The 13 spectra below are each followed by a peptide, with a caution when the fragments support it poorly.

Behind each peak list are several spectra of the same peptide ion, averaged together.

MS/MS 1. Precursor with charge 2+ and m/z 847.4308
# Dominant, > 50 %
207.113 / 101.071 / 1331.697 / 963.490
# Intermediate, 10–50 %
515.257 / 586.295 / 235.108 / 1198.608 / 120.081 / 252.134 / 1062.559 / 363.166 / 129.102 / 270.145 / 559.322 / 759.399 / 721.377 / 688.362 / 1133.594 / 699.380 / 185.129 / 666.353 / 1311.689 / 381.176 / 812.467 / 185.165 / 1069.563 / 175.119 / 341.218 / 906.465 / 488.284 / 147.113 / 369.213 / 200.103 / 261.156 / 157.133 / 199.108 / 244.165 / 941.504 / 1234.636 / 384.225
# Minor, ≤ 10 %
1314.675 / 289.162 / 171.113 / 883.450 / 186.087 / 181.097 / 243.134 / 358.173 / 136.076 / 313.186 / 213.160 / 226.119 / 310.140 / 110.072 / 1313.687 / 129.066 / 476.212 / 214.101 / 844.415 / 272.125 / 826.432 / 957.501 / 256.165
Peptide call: SFQPTAVGFAEALNNK
ID confidence: 99%
Next best: none
Modified residues: none | From protein: Acid stress chaperone HdeA (hdeA, P0AES9)
Ion assignments: 101.071: Imm-Q; 120.081: Imm-F; 129.102: y1-18; 147.113: y1; 157.133: int AL-28; 171.113: int AV; 181.097: int PT-18; 185.129: int AL; 199.108: int PT; 207.113: a2; 226.119: int QP; 235.108: b2; 252.134: int PTA-18; 261.156: y2; 270.145: int PTA; 272.125: int AEA; 358.173: y3-17; 363.166: b3; 369.213: int PTAV; 488.284: y4; 559.322: y5; 666.353: y13(2+); 688.362: y6; 721.377: y14-18(2+); 759.399: y7; 906.465: y8; 963.490: y9; 1062.559: y10; 1133.594: y11; 1234.636: y12; 1313.687: y13-18; 1314.675: y13-17; 1331.697: y13

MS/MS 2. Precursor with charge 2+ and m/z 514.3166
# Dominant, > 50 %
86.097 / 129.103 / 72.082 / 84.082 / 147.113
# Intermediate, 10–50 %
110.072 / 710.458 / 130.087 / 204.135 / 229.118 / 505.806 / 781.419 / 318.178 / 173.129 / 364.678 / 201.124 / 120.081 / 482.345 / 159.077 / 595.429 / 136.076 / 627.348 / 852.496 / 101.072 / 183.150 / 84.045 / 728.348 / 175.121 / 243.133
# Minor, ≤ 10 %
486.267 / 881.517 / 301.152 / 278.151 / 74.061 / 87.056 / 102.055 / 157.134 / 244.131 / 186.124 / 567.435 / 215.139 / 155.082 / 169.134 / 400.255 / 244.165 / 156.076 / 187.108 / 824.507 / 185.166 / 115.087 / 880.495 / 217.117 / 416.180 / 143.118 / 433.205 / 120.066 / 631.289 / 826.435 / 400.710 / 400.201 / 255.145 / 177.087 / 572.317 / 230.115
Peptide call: RVLLIDNGK
ID confidence: 99%
Next best: none
Modified residues: none | From protein: Ribosomal RNA dihydrouridine synthase (rdsA, P37631)
Ion assignments: 72.082: Imm-V; 84.082: Imm-K-17; 86.097: Imm-L/I; 87.056: Imm-N; 129.103: y1-18; 130.087: y1-17; 147.113: y1; 186.124: y2-18; 187.108: y2-17; 201.124: int ID-28; 204.135: y2; 229.118: int ID; 301.152: y3-17; 318.178: y3; 416.180: y4-17; 433.205: y4; 482.345: b4; 505.806: parent-17(2+); 567.435: a5; 595.429: b5; 710.458: b6; 824.507: b7; 881.517: b8

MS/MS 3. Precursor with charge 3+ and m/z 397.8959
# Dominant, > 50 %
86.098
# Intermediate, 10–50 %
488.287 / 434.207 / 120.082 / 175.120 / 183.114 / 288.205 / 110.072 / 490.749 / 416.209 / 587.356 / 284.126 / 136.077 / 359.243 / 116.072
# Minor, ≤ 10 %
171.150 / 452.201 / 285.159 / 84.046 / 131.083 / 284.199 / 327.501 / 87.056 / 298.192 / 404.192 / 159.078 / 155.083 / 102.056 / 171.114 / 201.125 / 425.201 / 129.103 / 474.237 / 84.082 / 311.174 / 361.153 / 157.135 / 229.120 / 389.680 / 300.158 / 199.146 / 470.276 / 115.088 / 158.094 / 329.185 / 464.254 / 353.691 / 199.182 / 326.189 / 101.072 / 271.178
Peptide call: SAIGYIVEALR
ID confidence: 99%
Next best: none
Modified residues: none | From protein: D-mannonate oxidoreductase (uxuB, P39160)
Ion assignments: 84.046: Imm-E-18; 86.098: Imm-L/I; 102.056: Imm-E; 131.083: a2; 136.077: Imm-Y; 158.094: y1-17; 159.078: b2; 171.114: int IG; 175.120: y1; 201.125: int VE-28; 229.120: int VE; 271.178: y2-17; 288.205: y2; 300.158: int VEA; 311.174: b4-18; 329.185: b4; 359.243: y3; 470.276: y4-18; 474.237: b5-18; 488.287: y4; 587.356: y5

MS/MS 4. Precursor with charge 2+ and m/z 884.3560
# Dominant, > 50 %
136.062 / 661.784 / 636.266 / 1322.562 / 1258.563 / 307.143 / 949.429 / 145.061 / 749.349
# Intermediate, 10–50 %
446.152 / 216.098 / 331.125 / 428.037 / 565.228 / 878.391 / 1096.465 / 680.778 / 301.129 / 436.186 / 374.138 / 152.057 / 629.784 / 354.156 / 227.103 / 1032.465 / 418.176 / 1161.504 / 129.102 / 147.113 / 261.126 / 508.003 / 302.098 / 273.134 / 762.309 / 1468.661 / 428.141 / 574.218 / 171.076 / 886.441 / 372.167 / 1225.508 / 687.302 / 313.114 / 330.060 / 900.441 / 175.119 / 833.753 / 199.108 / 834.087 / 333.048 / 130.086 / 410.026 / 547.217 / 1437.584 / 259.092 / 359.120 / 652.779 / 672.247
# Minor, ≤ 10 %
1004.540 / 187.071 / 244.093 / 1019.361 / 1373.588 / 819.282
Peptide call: SGADDPEM(ox)AEIAEEC(cam)K
ID confidence: 99%
Next best: none
Modified residues: oxidation on M8 and carbamidomethylation on C15 | From protein: Ribonucleoside-diphosphate reductase 1 subunit beta (nrdB, P69924)
Ion assignments: 129.102: y1-18; 130.086: y1-17; 145.061: b2; 147.113: y1; 187.071: int AD; 199.108: int PE-28; 216.098: b3; 227.103: int PE; 244.093: int GAD; 259.092: int EE; 302.098: int ADD; 307.143: y2; 313.114: b4-18; 331.125: b4; 359.120: int GADD; 374.138: int PEM(ox); 418.176: y3-18; 428.141: b5-18; 436.186: y3; 446.152: b5; 547.217: y4-18; 565.228: y4; 574.218: int PEM(ox)AE; 629.784: y11-64(2+); 636.266: y5; 652.779: y11-18(2+); 661.784: y11(2+); 672.247: b7; 687.302: int PEM(ox)AEI; 749.349: y6; 819.282: b8; 878.391: y7; 949.429: y8; 1019.361: b10; 1032.465: y9-64; 1096.465: y9; 1161.504: y10-64; 1225.508: y10; 1258.563: y11-64; 1322.562: y11; 1373.588: y12-64; 1437.584: y12

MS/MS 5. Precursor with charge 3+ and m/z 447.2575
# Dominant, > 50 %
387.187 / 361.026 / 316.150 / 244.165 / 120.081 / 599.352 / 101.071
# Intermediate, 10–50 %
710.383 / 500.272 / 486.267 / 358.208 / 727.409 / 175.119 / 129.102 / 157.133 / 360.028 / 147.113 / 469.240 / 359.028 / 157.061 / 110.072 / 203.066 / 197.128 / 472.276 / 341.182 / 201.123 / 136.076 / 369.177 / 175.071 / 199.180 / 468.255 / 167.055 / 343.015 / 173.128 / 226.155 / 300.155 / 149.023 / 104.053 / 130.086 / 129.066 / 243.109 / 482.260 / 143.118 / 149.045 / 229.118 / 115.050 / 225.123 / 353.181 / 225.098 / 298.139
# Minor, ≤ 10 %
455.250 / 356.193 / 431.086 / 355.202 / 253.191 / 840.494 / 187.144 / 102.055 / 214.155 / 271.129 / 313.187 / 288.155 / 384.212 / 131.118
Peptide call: SDIALIQIQNPK
ID confidence: 99%
Next best: none
Modified residues: none | From protein: Periplasmic serine endoprotease DegP (degP, P0C0V0)
Ion assignments: 101.071: Imm-Q; 129.102: y1-18; 130.086: y1-17; 147.113: y1; 175.071: a2; 201.123: int DI-28; 203.066: b2; 226.155: y2-18; 229.118: int DI; 243.109: int QN; 244.165: y2; 288.155: a3; 298.139: b3-18; 300.155: int DIA; 316.150: b3; 341.182: y3-17; 356.193: int IQN; 358.208: y3; 369.177: b4-18; 387.187: b4; 468.255: y4-18; 469.240: y4-17; 472.276: a5; 482.260: b5-18; 486.267: y4; 500.272: b5; 599.352: y5; 710.383: y6-17; 727.409: y6; 840.494: y7

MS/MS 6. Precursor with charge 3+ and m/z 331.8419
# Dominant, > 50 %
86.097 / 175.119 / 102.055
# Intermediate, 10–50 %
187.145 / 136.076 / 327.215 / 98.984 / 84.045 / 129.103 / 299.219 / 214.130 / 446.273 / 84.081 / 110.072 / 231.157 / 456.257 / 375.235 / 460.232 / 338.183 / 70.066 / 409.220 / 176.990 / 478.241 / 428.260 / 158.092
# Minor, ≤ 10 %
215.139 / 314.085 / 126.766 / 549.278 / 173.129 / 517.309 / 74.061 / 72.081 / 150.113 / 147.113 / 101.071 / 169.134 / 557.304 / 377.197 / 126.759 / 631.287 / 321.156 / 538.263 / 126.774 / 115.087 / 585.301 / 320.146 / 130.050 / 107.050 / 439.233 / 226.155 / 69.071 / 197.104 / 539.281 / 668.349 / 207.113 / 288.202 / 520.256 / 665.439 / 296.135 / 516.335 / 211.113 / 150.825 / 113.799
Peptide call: RGIEEAYR
ID confidence: 99%
Next best: none
Modified residues: none | From protein: DNA gyrase subunit A (gyrA, P0AES4)
Ion assignments: 84.045: Imm-E-18; 86.097: Imm-L/I; 102.055: Imm-E; 136.076: Imm-Y; 158.092: y1-17; 175.119: y1; 197.104: b2-17; 214.130: b2; 299.219: a3; 321.156: y2-17; 327.215: b3; 338.183: y2; 409.220: y3; 428.260: a4; 439.233: b4-17; 456.257: b4; 520.256: y4-18; 538.263: y4; 557.304: a5; 585.301: b5

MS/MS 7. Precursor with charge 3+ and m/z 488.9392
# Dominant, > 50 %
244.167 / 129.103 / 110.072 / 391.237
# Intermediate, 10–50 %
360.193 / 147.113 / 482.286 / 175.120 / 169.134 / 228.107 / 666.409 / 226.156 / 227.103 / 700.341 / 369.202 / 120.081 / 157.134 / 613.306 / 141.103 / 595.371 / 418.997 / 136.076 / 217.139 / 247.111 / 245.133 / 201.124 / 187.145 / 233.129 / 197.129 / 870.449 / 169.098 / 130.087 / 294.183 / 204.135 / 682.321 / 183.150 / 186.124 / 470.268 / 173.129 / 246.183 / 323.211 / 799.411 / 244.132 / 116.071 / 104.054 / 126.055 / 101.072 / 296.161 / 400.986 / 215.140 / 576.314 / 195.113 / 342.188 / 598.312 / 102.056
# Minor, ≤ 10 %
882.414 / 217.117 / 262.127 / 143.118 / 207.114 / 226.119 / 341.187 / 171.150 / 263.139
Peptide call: RNLNDSVALIGHR
ID confidence: 99%
Next best: none
Modified residues: none | From protein: Propionate kinase (tdcD, P11868)
Ion assignments: 110.072: Imm-H; 175.120: y1; 369.202: y3; 482.286: y4; 595.371: y5; 613.306: b5; 666.409: y6; 700.341: b6; 799.411: b7; 870.449: b8

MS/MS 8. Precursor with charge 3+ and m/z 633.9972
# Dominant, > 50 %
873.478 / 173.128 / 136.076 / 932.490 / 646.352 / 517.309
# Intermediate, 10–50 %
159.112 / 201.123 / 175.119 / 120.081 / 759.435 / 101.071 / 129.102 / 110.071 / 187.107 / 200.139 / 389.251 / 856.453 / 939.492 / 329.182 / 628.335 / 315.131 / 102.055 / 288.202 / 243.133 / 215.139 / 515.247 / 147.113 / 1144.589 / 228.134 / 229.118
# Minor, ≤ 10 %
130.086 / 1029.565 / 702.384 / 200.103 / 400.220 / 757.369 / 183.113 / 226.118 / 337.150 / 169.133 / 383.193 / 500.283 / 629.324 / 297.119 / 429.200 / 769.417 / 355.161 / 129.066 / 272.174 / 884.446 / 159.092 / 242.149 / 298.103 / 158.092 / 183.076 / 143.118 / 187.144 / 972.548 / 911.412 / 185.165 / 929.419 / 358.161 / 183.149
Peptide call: SLQADLENGVNLEQTIR
ID confidence: 99%
Next best: none
Modified residues: none | From protein: Formate acetyltransferase 1 (pflB, P09373)
Ion assignments: 101.071: Imm-Q; 102.055: Imm-E; 158.092: y1-17; 173.128: a2; 175.119: y1; 183.113: b2-18; 187.144: int TI-28; 200.103: int QA; 200.139: int NL-28; 201.123: b2; 215.139: int TI; 228.134: int NL; 229.118: int DL; 242.149: int LQ; 243.133: int LE; 288.202: y2; 315.131: int QAD; 329.182: b3; 358.161: int DLE; 383.193: b4-17; 389.251: y3; 400.220: b4; 429.200: int ADLE; 500.283: y4-17; 515.247: b5; 517.309: y4; 628.335: b6; 629.324: y5-17; 646.352: y5; 757.369: b7; 759.435: y6; 856.453: y7-17; 873.478: y7; 911.412: b9-17; 972.548: y8; 1029.565: y9

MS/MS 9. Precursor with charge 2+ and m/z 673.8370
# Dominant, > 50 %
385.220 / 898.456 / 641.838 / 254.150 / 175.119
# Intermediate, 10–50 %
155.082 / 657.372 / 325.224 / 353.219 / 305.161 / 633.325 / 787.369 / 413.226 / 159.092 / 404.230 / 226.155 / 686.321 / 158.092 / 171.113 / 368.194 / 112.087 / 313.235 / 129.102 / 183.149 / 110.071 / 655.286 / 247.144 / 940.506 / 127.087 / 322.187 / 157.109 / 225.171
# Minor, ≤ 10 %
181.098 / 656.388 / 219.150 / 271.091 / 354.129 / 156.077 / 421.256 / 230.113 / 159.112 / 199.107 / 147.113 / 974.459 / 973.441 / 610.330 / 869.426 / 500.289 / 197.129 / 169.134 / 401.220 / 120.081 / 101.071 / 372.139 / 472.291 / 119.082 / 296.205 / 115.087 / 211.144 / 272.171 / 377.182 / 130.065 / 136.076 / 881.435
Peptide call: RIDPVGAC(cam)VGM(ox)R
ID confidence: 90%
Next best: none
Modified residues: carbamidomethylation on C8 and oxidation on M11 | From protein: Transcription termination/antitermination protein NusA (nusA, P0AFF6)
Ion assignments: 112.087: Imm-R-17; 157.109: y1-18; 158.092: y1-17; 175.119: y1; 368.194: b3-17; 385.220: b3; 641.838: parent-64(2+); 869.426: b8; 898.456: y9-64

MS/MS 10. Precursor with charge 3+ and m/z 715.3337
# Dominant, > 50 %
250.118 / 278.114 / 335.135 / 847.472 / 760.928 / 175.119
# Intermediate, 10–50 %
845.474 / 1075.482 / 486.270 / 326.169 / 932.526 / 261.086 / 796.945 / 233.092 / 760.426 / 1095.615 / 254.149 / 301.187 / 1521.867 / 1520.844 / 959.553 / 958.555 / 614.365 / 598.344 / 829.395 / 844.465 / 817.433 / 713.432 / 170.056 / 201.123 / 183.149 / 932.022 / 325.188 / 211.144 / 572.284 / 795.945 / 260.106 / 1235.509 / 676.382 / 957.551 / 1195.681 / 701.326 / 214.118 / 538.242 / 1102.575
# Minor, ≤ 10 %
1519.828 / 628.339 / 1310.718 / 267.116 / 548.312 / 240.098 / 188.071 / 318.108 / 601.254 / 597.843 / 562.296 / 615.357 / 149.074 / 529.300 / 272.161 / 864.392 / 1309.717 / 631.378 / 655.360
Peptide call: SQQQEPLVC(cam)PNYQSYFR
ID confidence: 60%
Next best: something unlisted (confidence 40%)
Ion assignments: 175.119: y1; 572.284: y4; 601.254: b5

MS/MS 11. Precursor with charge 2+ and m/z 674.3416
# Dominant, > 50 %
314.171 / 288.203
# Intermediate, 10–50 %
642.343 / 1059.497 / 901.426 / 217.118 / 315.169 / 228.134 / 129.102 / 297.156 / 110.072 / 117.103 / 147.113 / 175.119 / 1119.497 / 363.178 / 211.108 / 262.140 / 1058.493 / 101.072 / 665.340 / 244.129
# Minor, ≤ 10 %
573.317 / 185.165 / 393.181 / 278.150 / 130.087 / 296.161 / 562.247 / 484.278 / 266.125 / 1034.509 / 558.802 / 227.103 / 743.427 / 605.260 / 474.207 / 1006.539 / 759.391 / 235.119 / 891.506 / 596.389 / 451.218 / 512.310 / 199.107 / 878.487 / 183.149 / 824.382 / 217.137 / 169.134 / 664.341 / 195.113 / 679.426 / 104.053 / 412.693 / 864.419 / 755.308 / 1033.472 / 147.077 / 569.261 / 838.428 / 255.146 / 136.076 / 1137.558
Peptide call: RGVLAVM(ox)PDMDK
ID confidence: 90%
Next best: none
Modified residues: oxidation on M7 | From protein: Polyribonucleotide nucleotidyltransferase (pnp, P05055)
Ion assignments: 104.053: Imm-M; 129.102: y1-18; 130.087: y1-17; 147.113: y1; 244.129: y2-18; 262.140: y2; 393.181: y3; 596.389: b6; 605.260: y5; 642.343: parent-64(2+); 665.340: parent-18(2+); 679.426: b7-64; 743.427: b7; 891.506: b9-64; 1137.558: b11-64

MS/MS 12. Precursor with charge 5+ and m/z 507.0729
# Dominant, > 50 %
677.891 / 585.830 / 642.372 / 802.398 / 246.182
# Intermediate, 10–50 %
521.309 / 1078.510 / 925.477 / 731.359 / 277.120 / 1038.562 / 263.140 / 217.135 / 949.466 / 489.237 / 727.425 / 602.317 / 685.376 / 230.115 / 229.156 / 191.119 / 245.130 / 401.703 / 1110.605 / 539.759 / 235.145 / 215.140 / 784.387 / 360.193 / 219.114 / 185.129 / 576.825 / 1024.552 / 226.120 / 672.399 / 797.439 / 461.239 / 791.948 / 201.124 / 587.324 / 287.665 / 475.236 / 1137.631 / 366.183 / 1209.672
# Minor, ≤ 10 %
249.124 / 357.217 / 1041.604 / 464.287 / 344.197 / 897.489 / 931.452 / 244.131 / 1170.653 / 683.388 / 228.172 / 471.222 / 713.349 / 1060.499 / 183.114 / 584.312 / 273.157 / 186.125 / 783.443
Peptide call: SGKSELEAFEVALENVRPTVEVK
ID confidence: 99%
Next best: none
Modified residues: none | From protein: Small ribosomal subunit protein uS7 (rpsG, P02359)
Ion assignments: 183.114: int TV-18; 185.129: int AL; 186.125: int GK; 191.119: int AF-28; 201.124: int TV; 219.114: int AF; 228.172: y2-18; 229.156: y2-17; 246.182: y2; 249.124: int FE-28; 273.157: b3; 277.120: int FE; 357.217: y3-18; 360.193: b4; 366.183: b7(2+); 401.703: b8(2+); 461.239: a5; 464.287: y8(2+); 471.222: b5-18; 475.236: b9(2+); 489.237: b5; 521.309: y9(2+); 539.759: b10(2+); 576.825: y10-18(2+); 584.312: b6-18; 585.830: y10(2+); 602.317: b6; 642.372: y11(2+); 672.399: y6; 677.891: y12(2+); 713.349: b7-18; 727.425: y13(2+); 731.359: b7; 784.387: b8-18; 791.948: y14(2+); 802.398: b8; 931.452: b9-18; 949.466: b9; 1041.604: y9; 1060.499: b10-18; 1078.510: b10; 1170.653: y10

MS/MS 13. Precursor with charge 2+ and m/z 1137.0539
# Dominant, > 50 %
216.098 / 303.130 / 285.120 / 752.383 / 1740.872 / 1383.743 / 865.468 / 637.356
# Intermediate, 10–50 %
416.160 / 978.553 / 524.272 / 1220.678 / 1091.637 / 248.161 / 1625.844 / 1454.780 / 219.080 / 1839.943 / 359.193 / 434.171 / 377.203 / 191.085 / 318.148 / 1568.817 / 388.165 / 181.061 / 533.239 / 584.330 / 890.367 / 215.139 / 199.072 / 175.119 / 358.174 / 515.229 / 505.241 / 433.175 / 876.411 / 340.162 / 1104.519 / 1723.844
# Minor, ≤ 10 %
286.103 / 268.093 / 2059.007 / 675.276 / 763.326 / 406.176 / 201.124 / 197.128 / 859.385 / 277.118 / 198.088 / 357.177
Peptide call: SQSMVDGNAYELLLDLFETK
ID confidence: 99%
Next best: none
Modified residues: none | From protein: Magnesium transport protein CorA (corA, P0ABI4)
Ion assignments: 191.085: int SM-28; 198.088: b2-18; 199.072: b2-17; 216.098: b2; 219.080: int SM; 248.161: y2; 277.118: int FE; 285.120: b3-18; 286.103: b3-17; 303.130: b3; 318.148: int SMV; 359.193: y3-18; 377.203: y3; 406.176: a4; 416.160: b4-18; 433.175: int SMVD; 434.171: b4; 505.241: a5; 515.229: b5-18; 524.272: y4; 533.239: b5; 637.356: y5; 752.383: y6; 865.468: y7; 890.367: b9; 978.553: y8; 1091.637: y9; 1220.678: y10; 1383.743: y11; 1454.780: y12; 1568.817: y13; 1625.844: y14; 1723.844: y15-17; 1740.872: y15; 1839.943: y16

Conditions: The sample is from Escherichia coli. These are HCD spectra.